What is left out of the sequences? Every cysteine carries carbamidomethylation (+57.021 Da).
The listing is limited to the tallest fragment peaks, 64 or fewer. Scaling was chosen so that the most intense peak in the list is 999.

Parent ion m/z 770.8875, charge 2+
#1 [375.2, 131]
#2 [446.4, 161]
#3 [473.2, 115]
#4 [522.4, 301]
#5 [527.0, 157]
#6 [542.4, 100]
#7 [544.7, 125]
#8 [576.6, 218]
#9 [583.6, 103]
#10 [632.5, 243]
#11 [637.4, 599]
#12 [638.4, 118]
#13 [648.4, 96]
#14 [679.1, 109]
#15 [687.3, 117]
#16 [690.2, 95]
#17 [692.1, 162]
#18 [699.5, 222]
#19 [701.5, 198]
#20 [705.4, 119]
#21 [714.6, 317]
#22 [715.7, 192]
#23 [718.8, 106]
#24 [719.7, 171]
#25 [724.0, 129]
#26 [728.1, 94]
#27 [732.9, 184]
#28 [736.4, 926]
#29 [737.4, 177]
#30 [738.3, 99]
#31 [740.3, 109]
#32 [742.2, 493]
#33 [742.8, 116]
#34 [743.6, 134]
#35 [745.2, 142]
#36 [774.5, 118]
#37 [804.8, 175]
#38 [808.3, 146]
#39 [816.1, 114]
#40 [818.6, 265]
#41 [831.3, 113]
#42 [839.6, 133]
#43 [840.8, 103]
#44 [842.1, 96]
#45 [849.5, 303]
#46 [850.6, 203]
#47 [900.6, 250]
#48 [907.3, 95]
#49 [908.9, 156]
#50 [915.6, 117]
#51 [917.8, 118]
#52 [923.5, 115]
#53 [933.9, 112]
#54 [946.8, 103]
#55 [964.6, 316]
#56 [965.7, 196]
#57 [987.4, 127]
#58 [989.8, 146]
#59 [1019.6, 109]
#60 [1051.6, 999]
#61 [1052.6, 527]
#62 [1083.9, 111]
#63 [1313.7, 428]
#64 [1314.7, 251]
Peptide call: LNN[+0.9840]FSDIVDFLSR
Conf.: 75%
Not ruled out: LN[+0.9840]NFSDIVDFLSR (prob. 20%)
The doubt is over which residue is modified.
Protein match: Lipoprotein (mhp377, Q600S7) | Location: 266-278 | Species: Mesomycoplasma hyopneumoniae
Annotated peaks (best match):
#1 [375.2, 131] [y3]
#2 [446.4, 161] [?]
#3 [473.2, 115] [b4-NH3]
#4 [522.4, 301] [y4]
#5 [527.0, 157] [?]
#6 [542.4, 100] [?]
#7 [544.7, 125] [?]
#8 [576.6, 218] [?]
#9 [583.6, 103] [?]
#10 [632.5, 243] [?]
#11 [637.4, 599] [y5]
#12 [638.4, 118] [y5 isotope]
#13 [648.4, 96] [?]
#14 [679.1, 109] [?]
#15 [687.3, 117] [?]
#16 [690.2, 95] [?]
#17 [692.1, 162] [?]
#18 [699.5, 222] [?]
#19 [701.5, 198] [?]
#20 [705.4, 119] [?]
#21 [714.6, 317] [y12++]
#22 [715.7, 192] [?]
#23 [718.8, 106] [?]
#24 [719.7, 171] [?]
#25 [724.0, 129] [?]
#26 [728.1, 94] [?]
#27 [732.9, 184] [?]
#28 [736.4, 926] [y6]
#29 [737.4, 177] [y6 isotope]
#30 [738.3, 99] [?]
#31 [740.3, 109] [?]
#32 [742.2, 493] [?]
#33 [742.8, 116] [?]
#34 [743.6, 134] [?]
#35 [745.2, 142] [?]
#36 [774.5, 118] [?]
#37 [804.8, 175] [?]
#38 [808.3, 146] [?]
#39 [816.1, 114] [?]
#40 [818.6, 265] [?]
#41 [831.3, 113] [?]
#42 [839.6, 133] [?]
#43 [840.8, 103] [?]
#44 [842.1, 96] [?]
#45 [849.5, 303] [y7]
#46 [850.6, 203] [y7 isotope]
#47 [900.6, 250] [?]
#48 [907.3, 95] [?]
#49 [908.9, 156] [?]
#50 [915.6, 117] [?]
#51 [917.8, 118] [?]
#52 [923.5, 115] [?]
#53 [933.9, 112] [?]
#54 [946.8, 103] [?]
#55 [964.6, 316] [y8]
#56 [965.7, 196] [y8 isotope]
#57 [987.4, 127] [?]
#58 [989.8, 146] [?]
#59 [1019.6, 109] [b9]
#60 [1051.6, 999] [y9]
#61 [1052.6, 527] [y9 isotope]
#62 [1083.9, 111] [?]
#63 [1313.7, 428] [y11]
#64 [1314.7, 251] [y11 isotope]

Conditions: Species in the dataset: Mesomycoplasma hyopneumoniae 232 and Mycoplasma feriruminatoris. Whole-proteome label-free shotgun comparison of a slow-growing mycoplasma (M. hyopneumoniae) and a fast-growing one (M. feriruminatoris) to study proteome features linked to growth rate. Cells of each species were grown in their own medium, lysed with urea or SDS buffer, with two biological replicates per condition and species. Recorded for this sample: strain: 232; material: cells; medium: Hayflick medium without glucose with 0.5% sodium pyruvate; time: 48 h growth. Protease: trypsin. Mass spectrometer LTQ Orbitrap Velos, fragmentation CID. Fragment m/z values are accurate only to about 0.5.